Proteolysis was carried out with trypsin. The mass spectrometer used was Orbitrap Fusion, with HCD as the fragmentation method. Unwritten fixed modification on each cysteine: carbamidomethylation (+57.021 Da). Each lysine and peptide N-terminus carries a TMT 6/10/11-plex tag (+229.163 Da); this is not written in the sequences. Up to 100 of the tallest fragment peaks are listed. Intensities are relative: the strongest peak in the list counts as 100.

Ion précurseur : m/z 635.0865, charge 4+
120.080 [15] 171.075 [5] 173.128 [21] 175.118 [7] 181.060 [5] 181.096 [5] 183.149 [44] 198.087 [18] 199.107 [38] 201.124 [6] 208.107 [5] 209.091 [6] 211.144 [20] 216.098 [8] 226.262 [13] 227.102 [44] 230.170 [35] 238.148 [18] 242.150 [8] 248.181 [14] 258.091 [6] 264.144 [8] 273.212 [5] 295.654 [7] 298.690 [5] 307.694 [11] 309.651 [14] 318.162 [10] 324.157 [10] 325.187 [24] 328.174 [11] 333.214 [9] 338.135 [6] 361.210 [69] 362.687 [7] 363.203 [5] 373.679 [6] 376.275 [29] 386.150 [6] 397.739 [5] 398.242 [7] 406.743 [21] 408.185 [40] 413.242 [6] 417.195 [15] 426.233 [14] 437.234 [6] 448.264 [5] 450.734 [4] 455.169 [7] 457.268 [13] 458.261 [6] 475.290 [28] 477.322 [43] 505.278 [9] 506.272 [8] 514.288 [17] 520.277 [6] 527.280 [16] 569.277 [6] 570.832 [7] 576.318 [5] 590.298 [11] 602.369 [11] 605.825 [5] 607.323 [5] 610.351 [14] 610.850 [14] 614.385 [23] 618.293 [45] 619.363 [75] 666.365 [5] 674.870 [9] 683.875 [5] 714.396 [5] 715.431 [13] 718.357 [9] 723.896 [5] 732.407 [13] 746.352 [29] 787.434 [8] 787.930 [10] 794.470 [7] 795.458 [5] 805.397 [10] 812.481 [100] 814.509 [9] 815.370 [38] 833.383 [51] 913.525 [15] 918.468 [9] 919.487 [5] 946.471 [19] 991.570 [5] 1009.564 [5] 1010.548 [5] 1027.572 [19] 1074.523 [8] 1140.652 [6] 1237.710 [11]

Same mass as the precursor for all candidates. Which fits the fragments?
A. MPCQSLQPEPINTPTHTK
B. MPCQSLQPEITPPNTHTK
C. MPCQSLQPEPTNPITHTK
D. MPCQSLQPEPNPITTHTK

A fits best.

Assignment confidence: almost certain
What each peak is: 812.481 -> y5; 619.363 -> y9++; 361.210 -> b1; 833.383 -> b5; 618.293 -> b3; 227.102 -> int PE; 183.149 -> int PI-CO; 477.322 -> y2; 199.107 -> int TP; 815.370 -> b5-H2O; 230.170 -> intact tag; 376.275 -> y1; 746.352 -> b4; 325.187 -> int PIN; 614.385 -> y3; 406.743 -> y5++; 173.128 -> int SL-CO; 211.144 -> int PI; 946.471 -> b6; 1027.572 -> y7; 198.087 -> int QS-H2O; 514.288 -> y7++; 913.525 -> y6; 610.850 -> y9-NH3++; 610.351 -> y9-H2O++; 426.233 -> int SLQP; 457.268 -> y6++; 732.407 -> y11++; 715.431 -> y4; 1237.710 -> y9; 590.298 -> a3; 307.694 -> y3++; 324.157 -> int PEP; 787.930 -> y12-NH3++; 333.214 -> a1; 718.357 -> a4; 674.870 -> y10-H2O++; 505.278 -> y7-H2O++; 918.468 -> a6; 216.098 -> int QS; 1074.523 -> b7; 787.434 -> y12-H2O++; 242.150 -> int LQ; 794.470 -> y5-H2O; 570.832 -> y8++; 201.124 -> int SL; 386.150 -> int PCQ; 413.242 -> y9+++; 209.091 -> int PE-H2O; 458.261 -> b2; 258.091 -> int PC; 1140.652 -> y8; 181.096 -> int TP-H2O; 397.739 -> y5-H2O++; 795.458 -> y5-NH3; 1010.548 -> y7-NH3; 723.896 -> y11-NH3++; 1009.564 -> y7-H2O; 298.690 -> y3-H2O++; 448.264 -> y6-H2O++; 683.875 -> y10++